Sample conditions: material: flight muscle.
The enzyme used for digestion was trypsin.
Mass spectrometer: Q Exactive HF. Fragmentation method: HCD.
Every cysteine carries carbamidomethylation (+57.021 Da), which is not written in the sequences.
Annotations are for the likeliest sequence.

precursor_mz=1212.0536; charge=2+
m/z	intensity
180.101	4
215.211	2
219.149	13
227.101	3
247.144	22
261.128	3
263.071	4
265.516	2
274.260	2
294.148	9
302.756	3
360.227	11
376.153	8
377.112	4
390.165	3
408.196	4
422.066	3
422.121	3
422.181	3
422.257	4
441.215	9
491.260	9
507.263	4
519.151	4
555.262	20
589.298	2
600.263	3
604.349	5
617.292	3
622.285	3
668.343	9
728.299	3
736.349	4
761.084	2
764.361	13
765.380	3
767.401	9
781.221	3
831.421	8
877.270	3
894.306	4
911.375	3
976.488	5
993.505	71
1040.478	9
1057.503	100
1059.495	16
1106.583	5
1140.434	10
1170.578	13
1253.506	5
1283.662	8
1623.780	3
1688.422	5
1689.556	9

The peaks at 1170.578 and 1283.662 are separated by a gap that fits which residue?
They sit 113.084 apart, and that matches leucine or isoleucine (L/I) (residue mass 113.084).

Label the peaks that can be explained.
m/z 294.148: y2 +M[Oxidation]K
m/z 441.215: y3 +F
m/z 555.262: y4 +N
m/z 668.343: y5 +L
m/z 831.421: y6 +Y
m/z 1057.503: y8 +PE
m/z 1170.578: y9 +I
m/z 1283.662: y10 +L
m/z 764.361: y12++ +ED
m/z 247.144: b2 +VF
m/z 360.227: b3 +I
m/z 507.263: b4 +M[Oxidation]
m/z 622.285: b5 +D
m/z 1140.434: b9
m/z 1253.506: b10 +L
m/z 491.260: y4-CH4SO
m/z 993.505: y8-CH4SO
m/z 1040.478: y8-NH3
m/z 1106.583: y9-CH4SO
m/z 219.149: a2
m/z 227.101: int. PE
m/z 261.128: int. IM[Oxidation]
m/z 263.071: int. M[Oxidation]D
m/z 376.153: int. IM[Oxidation]D
m/z 377.112: int. M[Oxidation]DN
m/z 390.165: int. PEY
m/z 408.196: int. FIM[Oxidation]
m/z 519.151: int. DNCE
m/z 617.292: int. PEYLN

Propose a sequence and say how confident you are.
- VFIM[Oxidation]DNCEDLIPEYLNFM[Oxidation]K: very strong

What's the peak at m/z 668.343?
At m/z 668.343 the ion is y5, which denotes the last 5 residues (LNFMK), charge 1+.

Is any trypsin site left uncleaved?
None.

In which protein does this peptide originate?
Heat shock protein 83 (Hsp83, P02828), residues 353 to 371.